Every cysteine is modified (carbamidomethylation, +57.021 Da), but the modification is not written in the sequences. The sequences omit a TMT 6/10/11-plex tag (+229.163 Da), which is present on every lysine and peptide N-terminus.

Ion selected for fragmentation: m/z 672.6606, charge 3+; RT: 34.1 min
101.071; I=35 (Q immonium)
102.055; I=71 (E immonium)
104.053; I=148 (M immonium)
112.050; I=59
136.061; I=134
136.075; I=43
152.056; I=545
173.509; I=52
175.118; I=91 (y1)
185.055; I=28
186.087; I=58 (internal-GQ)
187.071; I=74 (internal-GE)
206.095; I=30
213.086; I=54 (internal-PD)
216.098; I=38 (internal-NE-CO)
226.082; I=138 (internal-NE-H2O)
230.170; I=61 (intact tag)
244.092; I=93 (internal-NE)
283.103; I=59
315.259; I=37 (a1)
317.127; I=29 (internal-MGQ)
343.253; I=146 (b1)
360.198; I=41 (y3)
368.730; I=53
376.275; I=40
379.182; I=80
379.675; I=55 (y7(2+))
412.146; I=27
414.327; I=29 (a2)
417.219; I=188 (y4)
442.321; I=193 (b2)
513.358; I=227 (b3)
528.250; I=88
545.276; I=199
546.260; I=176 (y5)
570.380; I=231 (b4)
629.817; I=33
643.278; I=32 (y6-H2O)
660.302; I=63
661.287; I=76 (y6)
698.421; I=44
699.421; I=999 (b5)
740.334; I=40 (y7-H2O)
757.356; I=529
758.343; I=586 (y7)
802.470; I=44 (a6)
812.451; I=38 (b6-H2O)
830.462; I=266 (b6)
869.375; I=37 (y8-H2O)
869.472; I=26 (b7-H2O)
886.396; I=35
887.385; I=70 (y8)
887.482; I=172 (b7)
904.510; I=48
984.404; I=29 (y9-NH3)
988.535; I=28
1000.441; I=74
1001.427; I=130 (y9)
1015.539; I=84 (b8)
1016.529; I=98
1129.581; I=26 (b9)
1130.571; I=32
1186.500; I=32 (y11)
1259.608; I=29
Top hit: LVAGEMGQNEPDQ[Deamidated]GGQR
Confidence in the match: 0.45
Not ruled out: LVAGEMGQN[Deamidated]EPDQGGQR (0.40)
Too few site-determining ions to place the modification firmly.

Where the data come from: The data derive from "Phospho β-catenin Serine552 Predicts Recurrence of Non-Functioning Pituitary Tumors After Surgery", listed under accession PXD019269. The analysed material came from Homo sapiens. Sample conditions: material: pituitary tumour tissue; clinical group: non-functioning pituitary tumour; extract: TiO2 phosphopeptide enrichment; tmt channels: non-invasive/non-recurrent (126), invasive (127, 129), recurrent (130); fraction: bRPLC fraction 4. The digest was prepared with trypsin. Which instrument and fragmentation? LTQ Orbitrap and HCD.